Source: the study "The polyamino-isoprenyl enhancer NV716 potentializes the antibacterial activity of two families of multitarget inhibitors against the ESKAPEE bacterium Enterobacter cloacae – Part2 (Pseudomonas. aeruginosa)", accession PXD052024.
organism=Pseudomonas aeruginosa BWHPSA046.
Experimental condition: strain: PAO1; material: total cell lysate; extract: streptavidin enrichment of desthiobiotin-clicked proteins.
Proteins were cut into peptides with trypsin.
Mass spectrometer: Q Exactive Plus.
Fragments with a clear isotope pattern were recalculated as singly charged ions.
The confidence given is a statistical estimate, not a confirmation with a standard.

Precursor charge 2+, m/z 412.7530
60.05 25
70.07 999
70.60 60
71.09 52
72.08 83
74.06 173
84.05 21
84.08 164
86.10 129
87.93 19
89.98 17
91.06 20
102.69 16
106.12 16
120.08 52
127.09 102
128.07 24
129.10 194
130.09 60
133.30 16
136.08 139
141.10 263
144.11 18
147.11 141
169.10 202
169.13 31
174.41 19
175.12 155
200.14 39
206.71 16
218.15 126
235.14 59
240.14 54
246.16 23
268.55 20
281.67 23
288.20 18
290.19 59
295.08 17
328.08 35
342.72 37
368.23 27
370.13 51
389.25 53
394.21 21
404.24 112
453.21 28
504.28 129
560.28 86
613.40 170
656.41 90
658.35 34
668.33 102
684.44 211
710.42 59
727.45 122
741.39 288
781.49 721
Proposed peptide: PAAKPAAAK 0.55; alternatively PAAAKPAAK 0.25
Another sequence also explains some of the peaks.
Peak identities (best match):
- 70.07: imm. P
- 141.10: a2
- 169.10: b2
- 129.10: y1-H2O
- 84.08: imm. K-NH3
- 147.11: y1
- 218.15: y2
- 727.45: y8
- 404.24: parent-NH3^2
- 656.41: y7
- 130.09: y1-NH3
- 710.42: y8-NH3
- 240.14: b3
- 200.14: y2-H2O
- 368.23: b4